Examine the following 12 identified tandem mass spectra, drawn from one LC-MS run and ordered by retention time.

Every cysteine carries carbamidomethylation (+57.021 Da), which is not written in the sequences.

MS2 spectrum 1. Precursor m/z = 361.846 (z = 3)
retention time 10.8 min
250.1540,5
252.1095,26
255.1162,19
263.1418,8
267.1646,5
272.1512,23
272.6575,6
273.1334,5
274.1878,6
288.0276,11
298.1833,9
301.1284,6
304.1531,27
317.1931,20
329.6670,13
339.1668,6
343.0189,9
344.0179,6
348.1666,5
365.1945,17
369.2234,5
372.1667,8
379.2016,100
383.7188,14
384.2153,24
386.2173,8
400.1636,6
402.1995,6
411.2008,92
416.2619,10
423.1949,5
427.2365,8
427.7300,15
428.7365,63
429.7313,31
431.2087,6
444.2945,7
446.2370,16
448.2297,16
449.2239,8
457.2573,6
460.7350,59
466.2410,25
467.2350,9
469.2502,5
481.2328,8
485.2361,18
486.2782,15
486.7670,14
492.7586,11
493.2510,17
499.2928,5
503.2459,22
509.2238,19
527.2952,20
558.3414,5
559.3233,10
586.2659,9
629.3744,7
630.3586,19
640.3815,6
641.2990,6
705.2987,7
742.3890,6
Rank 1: YVVDEM(+15.99)RR
Conf.: highly likely, 90%
Alternatives: none
Modified residues: oxidation on M6; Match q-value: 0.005; Species: Myxococcus xanthus
Annotated peaks:
y4^2 304.1531
y6^2 411.2008
y7^2 460.7350
b2 263.1418
y4-CH4SO^2 272.1512
y5-NH3 705.2987
y6-CH4SO^2 379.2016
y6-H2O^2 402.1995
y7-CH4SO^2 428.7365
Looks chimeric with: IREQLEAAR, charge 3, m/z 362.54; its peaks: y3 317.1931, y4 446.2370, b4 527.2952, y5 559.3233, b5 640.3815

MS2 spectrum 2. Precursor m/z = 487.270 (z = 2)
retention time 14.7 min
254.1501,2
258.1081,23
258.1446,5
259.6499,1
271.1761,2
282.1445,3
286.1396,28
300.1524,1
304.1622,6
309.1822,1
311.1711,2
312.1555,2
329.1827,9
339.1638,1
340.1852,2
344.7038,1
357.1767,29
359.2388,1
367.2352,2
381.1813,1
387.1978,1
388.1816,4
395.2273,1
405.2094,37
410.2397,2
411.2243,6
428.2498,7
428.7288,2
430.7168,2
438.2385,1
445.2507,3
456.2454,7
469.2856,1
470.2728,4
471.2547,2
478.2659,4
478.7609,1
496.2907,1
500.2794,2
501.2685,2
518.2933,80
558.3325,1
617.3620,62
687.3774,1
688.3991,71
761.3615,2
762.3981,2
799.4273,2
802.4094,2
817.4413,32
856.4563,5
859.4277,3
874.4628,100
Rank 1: VGEAVITER
Conf.: almost certain, 99%
Alternatives: none
Modified residues: none; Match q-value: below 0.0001; Species: Myxococcus xanthus
Annotated peaks:
y2 304.1622
y3 405.2094
y4 518.2933
y4^2 259.6499
y5 617.3620
y5^2 309.1822
y6 688.3991
y6^2 344.7038
y7 817.4413
y8 874.4628
b3 286.1396
b4 357.1767
b5 456.2454
b8 799.4273
y3-H2O 387.1978
y3-NH3 388.1816
y4-H2O 500.2794
y4-NH3 501.2685
y8-H2O 856.4563
y8-H2O^2 428.7288
b4-H2O 339.1638
b5-H2O 438.2385
a3 258.1446
a4 329.1827
a5 428.2498
precursor-H2O^2 478.2659
precursor-NH3^2 478.7609
int(GEA) 258.1081
Looks chimeric with: LGDELAQAR, charge 2, m/z 486.76; its peaks: y4 445.2507, y5 558.3325, y6 687.3774, y7 802.4094, y8 859.4277

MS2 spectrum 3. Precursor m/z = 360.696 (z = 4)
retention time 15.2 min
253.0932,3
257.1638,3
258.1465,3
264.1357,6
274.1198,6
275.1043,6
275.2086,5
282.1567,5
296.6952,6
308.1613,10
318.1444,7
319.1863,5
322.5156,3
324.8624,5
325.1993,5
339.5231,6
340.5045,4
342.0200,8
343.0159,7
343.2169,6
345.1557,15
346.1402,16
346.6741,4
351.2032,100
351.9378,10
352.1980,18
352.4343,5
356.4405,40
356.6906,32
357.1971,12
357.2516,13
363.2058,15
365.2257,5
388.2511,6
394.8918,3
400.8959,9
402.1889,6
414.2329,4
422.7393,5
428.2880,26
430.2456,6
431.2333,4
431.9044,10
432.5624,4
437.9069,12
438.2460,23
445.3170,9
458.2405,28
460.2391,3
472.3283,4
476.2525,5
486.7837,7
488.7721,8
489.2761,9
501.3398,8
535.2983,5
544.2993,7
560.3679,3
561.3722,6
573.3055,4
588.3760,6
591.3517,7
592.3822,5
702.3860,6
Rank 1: (-17.03)-QQLDKDHFGIKK
Conf.: almost certain, 99%
Alternatives: none
Modified residues: cyclisation to pyroglutamate on the N-terminus; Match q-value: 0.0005
Annotated peaks:
y2 275.2086
y4 445.3170
y5 592.3822
y5^2 296.6952
y6^2 365.2257
y7^2 422.7393
y7^3 282.1567
y8^2 486.7837
y8^3 324.8624
y9^2 544.2993
y9^3 363.2058
y10^3 400.8959
y4-NH3 428.2880
y9-H2O^2 535.2983
precursor-NH3^4 356.4405
y8^3 isotope 325.1993
precursor-NH3^4 isotope 356.6906

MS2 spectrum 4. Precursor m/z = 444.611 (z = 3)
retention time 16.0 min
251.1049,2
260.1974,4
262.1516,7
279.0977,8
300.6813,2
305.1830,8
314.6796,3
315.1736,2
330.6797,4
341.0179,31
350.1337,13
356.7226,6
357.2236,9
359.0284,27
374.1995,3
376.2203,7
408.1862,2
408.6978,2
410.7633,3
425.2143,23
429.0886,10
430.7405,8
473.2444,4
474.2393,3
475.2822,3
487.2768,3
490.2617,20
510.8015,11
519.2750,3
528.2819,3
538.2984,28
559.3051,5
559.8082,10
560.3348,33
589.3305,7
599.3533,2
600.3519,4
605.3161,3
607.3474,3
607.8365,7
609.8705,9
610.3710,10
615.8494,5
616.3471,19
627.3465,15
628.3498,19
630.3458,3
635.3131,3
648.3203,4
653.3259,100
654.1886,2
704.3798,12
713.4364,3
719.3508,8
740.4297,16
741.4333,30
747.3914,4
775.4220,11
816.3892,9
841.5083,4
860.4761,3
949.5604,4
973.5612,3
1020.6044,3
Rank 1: IVVAEGRPHLIK
Conf.: highly likely, 90%
Alternatives: none
Modified residues: none; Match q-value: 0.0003; Species: Myxococcus xanthus
Annotated peaks:
y2 260.1974
y7^2 410.7633
y8 949.5604
y8^2 475.2822
y9 1020.6044
y9^2 510.8015
y10^2 560.3348
y11^2 609.8705
y11^2 isotope 610.3710
Looks chimeric with: VLREELVNAASK, charge 3, m/z 443.59; its peaks: y3 305.1830, y4 376.2203, y5 490.2617, y6 589.3305, b5 627.3465, b6 740.4297

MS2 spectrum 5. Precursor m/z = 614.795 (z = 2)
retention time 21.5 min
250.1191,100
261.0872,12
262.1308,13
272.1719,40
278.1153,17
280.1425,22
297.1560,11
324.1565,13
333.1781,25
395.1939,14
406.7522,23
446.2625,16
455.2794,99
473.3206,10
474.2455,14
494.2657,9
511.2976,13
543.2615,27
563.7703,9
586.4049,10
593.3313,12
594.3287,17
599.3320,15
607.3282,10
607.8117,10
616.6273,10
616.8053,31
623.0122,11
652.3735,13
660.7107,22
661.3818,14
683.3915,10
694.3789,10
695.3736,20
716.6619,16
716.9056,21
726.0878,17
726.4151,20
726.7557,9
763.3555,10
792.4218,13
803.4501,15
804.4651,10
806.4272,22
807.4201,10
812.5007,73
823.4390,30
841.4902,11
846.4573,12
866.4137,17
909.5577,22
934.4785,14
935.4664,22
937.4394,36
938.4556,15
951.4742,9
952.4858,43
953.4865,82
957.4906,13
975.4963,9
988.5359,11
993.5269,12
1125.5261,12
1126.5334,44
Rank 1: NYEQTFLGEK
Conf.: highly likely, 90%
Alternatives: none
Modified residues: none; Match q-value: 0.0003; Species: Myxococcus xanthus
Annotated peaks:
y3 333.1781
y4 446.2625
y5 593.3313
y6 694.3789
y8 951.4742
b2 278.1153
b2-NH3 261.0872
a2 250.1191

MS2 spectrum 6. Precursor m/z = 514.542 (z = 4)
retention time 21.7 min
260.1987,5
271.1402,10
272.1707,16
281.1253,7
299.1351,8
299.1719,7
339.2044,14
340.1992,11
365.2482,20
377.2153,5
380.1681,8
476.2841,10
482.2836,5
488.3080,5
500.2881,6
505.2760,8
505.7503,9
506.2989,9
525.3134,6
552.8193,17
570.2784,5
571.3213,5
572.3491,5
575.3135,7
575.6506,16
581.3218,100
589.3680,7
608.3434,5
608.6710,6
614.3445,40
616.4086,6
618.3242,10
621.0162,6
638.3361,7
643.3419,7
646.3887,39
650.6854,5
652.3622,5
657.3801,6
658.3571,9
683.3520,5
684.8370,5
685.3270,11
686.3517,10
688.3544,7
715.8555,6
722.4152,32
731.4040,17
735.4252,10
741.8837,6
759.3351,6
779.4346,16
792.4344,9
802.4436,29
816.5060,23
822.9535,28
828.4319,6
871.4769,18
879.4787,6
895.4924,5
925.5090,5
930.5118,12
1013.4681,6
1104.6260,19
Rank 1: TIVPSNPNKPYDIKEVIK
Conf.: almost certain, 99%
Alternatives: none
Modified residues: none; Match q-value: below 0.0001; Species: Myxococcus xanthus
Annotated peaks:
y2 260.1987
y4 488.3080
y5 616.4086
y6^2 365.2482
y9 1104.6260
y9^2 552.8193
y12^2 722.4152
y13^2 779.4346
y14^2 822.9535
y15^2 871.4769
y15^3 581.3218
y16^3 614.3445
int(PSN-H2O) 281.1253
int(PSN) 299.1351
int(PNK) 340.1992

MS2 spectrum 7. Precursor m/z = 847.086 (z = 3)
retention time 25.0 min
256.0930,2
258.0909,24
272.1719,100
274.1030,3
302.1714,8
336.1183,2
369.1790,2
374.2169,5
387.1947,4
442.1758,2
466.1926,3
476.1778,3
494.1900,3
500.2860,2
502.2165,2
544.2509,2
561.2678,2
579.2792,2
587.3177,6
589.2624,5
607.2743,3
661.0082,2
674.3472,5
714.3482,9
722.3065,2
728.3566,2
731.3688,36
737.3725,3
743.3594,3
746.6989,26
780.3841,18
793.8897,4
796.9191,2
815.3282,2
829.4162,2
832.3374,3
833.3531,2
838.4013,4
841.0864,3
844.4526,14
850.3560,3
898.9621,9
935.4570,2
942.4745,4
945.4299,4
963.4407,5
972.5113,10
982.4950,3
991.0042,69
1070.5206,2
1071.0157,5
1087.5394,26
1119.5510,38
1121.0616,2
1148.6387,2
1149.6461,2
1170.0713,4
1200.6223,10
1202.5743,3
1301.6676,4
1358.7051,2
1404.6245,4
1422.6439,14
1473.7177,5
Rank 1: SITPCPSPLPTALRDEESVDAQR
Conf.: highly likely, 90%
Alternatives: none
Modified residues: only the fixed ones; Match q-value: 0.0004; Species: Myxococcus xanthus
Annotated peaks:
y3 374.2169
y14^2 793.8897
y16^2 898.9621
y17^2 942.4745
y18^2 991.0042
y19^2 1071.0157
y20^2 1119.5510
y20^3 746.6989
y21^2 1170.0713
y21^3 780.3841
b3 302.1714
y18-NH3^2 982.4950
b9-H2O 935.4570
precursor-H2O^3 841.0864
int(PCPS) 442.1758

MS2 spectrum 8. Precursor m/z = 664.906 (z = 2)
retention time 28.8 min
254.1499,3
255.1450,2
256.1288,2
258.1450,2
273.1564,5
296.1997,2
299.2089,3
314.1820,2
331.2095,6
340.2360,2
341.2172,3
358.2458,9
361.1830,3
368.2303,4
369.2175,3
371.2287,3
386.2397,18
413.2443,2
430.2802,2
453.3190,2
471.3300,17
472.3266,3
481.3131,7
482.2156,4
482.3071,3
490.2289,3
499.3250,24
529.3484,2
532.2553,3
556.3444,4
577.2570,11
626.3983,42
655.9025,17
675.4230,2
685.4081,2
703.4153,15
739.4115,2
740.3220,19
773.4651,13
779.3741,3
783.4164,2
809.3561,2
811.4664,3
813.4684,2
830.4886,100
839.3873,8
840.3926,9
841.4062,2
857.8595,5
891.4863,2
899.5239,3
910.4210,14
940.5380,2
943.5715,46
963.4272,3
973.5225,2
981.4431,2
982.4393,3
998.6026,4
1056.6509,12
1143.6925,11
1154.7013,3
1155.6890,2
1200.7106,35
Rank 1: KGSLIGFPVVGVR
Conf.: almost certain, 99%
Alternatives: none
Modified residues: none; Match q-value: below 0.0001; Species: Myxococcus xanthus
Annotated peaks:
y3 331.2095
y4 430.2802
y5 529.3484
y6 626.3983
y7 773.4651
y8 830.4886
y9 943.5715
y10 1056.6509
y11 1143.6925
y12 1200.7106
b3 273.1564
b4 386.2397
b5 499.3250
b6 556.3444
b7 703.4153
b9 899.5239
b10 998.6026
b12 1154.7013
y3-NH3 314.1820
y8-NH3 813.4684
b3-H2O 255.1450
b3-NH3 256.1288
b4-H2O 368.2303
b4-NH3 369.2175
b5-H2O 481.3131
b7-H2O 685.4081
a4 358.2458
a5 471.3300
a7 675.4230
precursor-H2O^2 655.9025
int(GSL) 258.1450
int(PVV) 296.1997
int(GSLI) 371.2287

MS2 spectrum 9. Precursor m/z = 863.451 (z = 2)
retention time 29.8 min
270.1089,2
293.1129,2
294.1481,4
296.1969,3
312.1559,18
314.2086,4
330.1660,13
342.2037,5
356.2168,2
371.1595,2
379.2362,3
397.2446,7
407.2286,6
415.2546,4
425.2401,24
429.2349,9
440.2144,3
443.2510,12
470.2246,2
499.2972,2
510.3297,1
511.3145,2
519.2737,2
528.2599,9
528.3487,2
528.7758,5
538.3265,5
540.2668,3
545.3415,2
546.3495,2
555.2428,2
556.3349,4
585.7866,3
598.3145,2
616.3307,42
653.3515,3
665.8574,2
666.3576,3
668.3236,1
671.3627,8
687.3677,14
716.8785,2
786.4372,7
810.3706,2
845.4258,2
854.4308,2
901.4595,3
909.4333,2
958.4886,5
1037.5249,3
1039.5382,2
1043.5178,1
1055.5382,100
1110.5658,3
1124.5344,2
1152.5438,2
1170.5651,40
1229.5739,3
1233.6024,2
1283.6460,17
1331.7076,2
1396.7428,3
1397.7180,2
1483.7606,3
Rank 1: ELSLLDPGDVAPGSEVK
Conf.: almost certain, 99%
Alternatives: none
Modified residues: none; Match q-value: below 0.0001; Species: Myxococcus xanthus
Annotated peaks:
y5 519.2737
y6 616.3307
y7 687.3677
y8 786.4372
y9 901.4595
y10 958.4886
y11 1055.5382
y12 1170.5651
y12^2 585.7866
y13 1283.6460
y14 1396.7428
y15 1483.7606
b3 330.1660
b4 443.2510
b5 556.3349
b6 671.3627
b10 1039.5382
b11 1110.5658
y6-H2O 598.3145
y11-H2O 1037.5249
b3-H2O 312.1559
b4-H2O 425.2401
b5-H2O 538.3265
b6-H2O 653.3515
a4 415.2546
int(DPG) 270.1089
int(LSL-H2O) 296.1969
int(LSL) 314.2086
int(LLD) 342.2037
int(PGSE) 371.1595
int(SLLD) 429.2349
int(PGDVA) 440.2144
int(PGSEV) 470.2246

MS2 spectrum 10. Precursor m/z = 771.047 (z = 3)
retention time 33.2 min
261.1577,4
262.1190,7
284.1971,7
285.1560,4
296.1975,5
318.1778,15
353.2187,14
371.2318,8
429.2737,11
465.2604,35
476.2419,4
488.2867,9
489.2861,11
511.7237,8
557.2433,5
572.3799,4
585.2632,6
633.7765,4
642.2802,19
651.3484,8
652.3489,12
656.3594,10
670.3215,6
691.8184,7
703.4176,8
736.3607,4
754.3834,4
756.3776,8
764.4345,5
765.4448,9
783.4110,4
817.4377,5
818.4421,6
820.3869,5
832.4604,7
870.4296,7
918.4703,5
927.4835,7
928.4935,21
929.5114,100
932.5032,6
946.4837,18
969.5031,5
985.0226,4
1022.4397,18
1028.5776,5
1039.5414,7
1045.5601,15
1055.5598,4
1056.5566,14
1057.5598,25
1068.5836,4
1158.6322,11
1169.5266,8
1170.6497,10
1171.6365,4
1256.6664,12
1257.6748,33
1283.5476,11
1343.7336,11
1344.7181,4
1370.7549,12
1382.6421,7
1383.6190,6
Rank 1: VGQKEYDSDFNVPEMAGALLK
Conf.: highly likely, 90%
Alternatives: none
Modified residues: none; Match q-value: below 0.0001; Species: Myxococcus xanthus
Annotated peaks:
y6 572.3799
y7 703.4176
y8 832.4604
y9 929.5114
y9^2 465.2604
y10 1028.5776
b3 285.1560
b7 820.3869
b9 1022.4397
b9^2 511.7237
b10 1169.5266
b10^2 585.2632
b11 1283.5476
b11^2 642.2802
b12 1382.6421
b12^2 691.8184
b11-NH3^2 633.7765
int(PEMAGA) 557.2433
Looks chimeric with: AVISLQYIYGIGNK, charge 2, m/z 769.93; its peaks: y2 261.1577, b3 284.1971, y3 318.1778, b4 371.2318, y5 488.2867, y6 651.3484, y7 764.4345, y9 1055.5598

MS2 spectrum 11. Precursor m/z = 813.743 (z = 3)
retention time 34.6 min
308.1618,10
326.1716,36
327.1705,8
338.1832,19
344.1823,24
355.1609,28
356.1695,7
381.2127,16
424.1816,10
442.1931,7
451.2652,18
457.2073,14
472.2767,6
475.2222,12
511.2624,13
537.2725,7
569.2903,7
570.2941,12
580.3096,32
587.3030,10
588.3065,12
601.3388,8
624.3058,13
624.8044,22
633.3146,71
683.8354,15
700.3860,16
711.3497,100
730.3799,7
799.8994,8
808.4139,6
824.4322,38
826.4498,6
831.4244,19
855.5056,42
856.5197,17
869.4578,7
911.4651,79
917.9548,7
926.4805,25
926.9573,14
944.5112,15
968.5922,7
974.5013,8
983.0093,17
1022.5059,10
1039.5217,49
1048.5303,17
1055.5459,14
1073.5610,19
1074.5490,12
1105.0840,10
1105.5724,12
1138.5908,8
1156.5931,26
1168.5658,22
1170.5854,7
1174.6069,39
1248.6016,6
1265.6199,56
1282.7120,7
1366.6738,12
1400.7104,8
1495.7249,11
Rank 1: ETLMLDKLETPEQSIMEIYR
Conf.: almost certain, 99%
Alternatives: none
Modified residues: none; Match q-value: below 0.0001; Species: Myxococcus xanthus
Annotated peaks:
y2 338.1832
y3 451.2652
y4 580.3096
y5 711.3497
y6 824.4322
y7 911.4651
y8 1039.5217
y9 1168.5658
y10 1265.6199
y10^2 633.3146
y11 1366.6738
y11^2 683.8354
y12 1495.7249
y16^2 983.0093
y17^2 1048.5303
y18^2 1105.0840
b3 344.1823
b4 475.2222
b5 588.3065
b7 831.4244
b8 944.5112
b9 1073.5610
b9^2 537.2725
b10 1174.6069
b12 1400.7104
b14^2 808.4139
y8-NH3 1022.5059
y8-H2O^2 511.2624
y10-NH3 1248.6016
y10-H2O^2 624.3058
y10-NH3^2 624.8044
y15-NH3^2 917.9548
y16-NH3^2 974.5013
b3-H2O 326.1716
b4-H2O 457.2073
b5-H2O 570.2941
b9-H2O 1055.5459
b10-H2O 1156.5931
b14-NH3^2 799.8994
int(PEQ) 355.1609
int(PEQS) 442.1931
int(KLET) 472.2767

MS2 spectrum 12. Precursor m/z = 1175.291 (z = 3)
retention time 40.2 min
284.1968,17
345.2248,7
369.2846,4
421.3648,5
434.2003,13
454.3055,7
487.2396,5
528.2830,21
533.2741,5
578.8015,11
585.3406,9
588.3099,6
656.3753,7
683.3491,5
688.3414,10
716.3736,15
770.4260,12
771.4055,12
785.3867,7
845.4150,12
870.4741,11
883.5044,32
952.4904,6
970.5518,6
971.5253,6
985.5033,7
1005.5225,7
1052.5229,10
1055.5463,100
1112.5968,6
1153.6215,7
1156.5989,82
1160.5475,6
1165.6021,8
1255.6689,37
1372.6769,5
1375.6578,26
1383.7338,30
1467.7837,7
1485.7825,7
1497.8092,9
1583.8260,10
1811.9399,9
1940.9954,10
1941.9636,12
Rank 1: VAIIGMANISSLNSIVEGGNSLQVTPLEQNEVAR
Conf.: almost certain, 99%
Alternatives: none
Modified residues: none; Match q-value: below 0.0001; Species: Myxococcus xanthus
Annotated peaks:
y3 345.2248
y5 588.3099
y6 716.3736
y7 845.4150
y9 1055.5463
y9^2 528.2830
y10 1156.5989
y10^2 578.8015
y11 1255.6689
y12 1383.7338
y14 1583.8260
y17 1811.9399
b3 284.1968
b5 454.3055
b6 585.3406
b7 656.3753
b8 770.4260
b9 883.5044
b10 970.5518
b20 1940.9954
y12-H2O^2 683.3491
b12-NH3 1153.6215
b15-NH3 1467.7837
Looks chimeric with: LVMEGIQVPAGEVYDATEASNGELGWYLVSDGR, charge 3, m/z 1175.90; its peaks: y4 434.2003, b7 771.4055, b8 870.4741, y9 1052.5229, y10 1165.6021

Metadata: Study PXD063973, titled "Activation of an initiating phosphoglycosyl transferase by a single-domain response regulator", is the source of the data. Sample from Myxococcus xanthus DK 1622. Protein cleavage by trypsin. Fragmentation: HCD; instrument: Orbitrap Exploris 480.